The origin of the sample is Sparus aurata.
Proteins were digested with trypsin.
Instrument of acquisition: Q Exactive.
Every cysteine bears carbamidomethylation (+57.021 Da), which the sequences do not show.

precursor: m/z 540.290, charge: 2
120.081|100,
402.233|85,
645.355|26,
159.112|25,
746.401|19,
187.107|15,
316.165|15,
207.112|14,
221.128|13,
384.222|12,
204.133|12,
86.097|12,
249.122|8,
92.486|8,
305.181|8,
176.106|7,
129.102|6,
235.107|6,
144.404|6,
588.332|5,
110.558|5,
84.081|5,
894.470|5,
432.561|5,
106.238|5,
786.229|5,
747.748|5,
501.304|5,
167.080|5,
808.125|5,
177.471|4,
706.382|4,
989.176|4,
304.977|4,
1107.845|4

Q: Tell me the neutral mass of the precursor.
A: 1078.565 Da, which is the difference m/z − 1.00728 multiplied by 2.

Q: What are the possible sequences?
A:
#1 VSFTGSVPTGK, near certain, 99%

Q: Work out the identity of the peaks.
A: 84.081 [K-NH3 immonium] | 120.081 [F immonium] | 129.102 [y1-H2O+] | 159.112 [a2+] | 187.107 [b2+] | 204.133 [y2+] | 207.112 [int SF-CO] | 221.128 [int FT-CO] | 235.107 [int SF] | 249.122 [int FT] | 305.181 [y3+] | 316.165 [b3-H2O+] | 384.222 [y4-H2O+] | 402.233 [y4+] | 501.304 [y5+] | 588.332 [y6+] | 645.355 [y7+] | 746.401 [y8+]